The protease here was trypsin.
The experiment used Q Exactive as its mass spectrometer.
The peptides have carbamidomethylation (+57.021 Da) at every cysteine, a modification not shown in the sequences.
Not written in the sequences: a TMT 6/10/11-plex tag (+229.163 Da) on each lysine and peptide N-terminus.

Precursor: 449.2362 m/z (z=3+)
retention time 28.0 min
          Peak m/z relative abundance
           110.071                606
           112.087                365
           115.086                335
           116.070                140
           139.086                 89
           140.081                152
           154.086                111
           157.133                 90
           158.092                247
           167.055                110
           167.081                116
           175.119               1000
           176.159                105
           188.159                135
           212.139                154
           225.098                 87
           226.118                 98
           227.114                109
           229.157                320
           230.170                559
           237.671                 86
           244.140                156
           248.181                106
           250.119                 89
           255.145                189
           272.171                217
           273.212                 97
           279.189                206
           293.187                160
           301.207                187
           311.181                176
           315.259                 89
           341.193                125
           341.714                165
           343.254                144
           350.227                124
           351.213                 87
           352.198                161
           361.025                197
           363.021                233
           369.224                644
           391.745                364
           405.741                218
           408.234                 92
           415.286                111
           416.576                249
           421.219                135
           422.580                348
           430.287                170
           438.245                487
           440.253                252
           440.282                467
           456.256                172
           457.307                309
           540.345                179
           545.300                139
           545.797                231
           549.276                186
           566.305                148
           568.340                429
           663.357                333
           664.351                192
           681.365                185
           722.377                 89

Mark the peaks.
y1+ = 175.119, y2+ = 272.171, y3+ = 369.224, b1+ = 301.207, b2+ = 457.307, b2++ = 229.157, b3++ = 293.187, b4++ = 341.714, b5++ = 405.741, y1-NH3+ = 158.092, y2-NH3+ = 255.145, y3-H2O+ = 351.213, y3-NH3+ = 352.198, y4-H3PO4+ = 438.245, y5-H3PO4+ = 566.305, y6-H3PO4+ = 663.357, b2-NH3+ = 440.282, b3-NH3+ = 568.340, b6-H3PO4++ = 440.253, a1+ = 273.212, prec-H3PO4+++ = 416.576, internal QP = 226.118, R-NH3 immonium = 112.087, intact tag = 230.170

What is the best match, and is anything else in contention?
{"ARQPQS[Phospho]PPR": "99%"}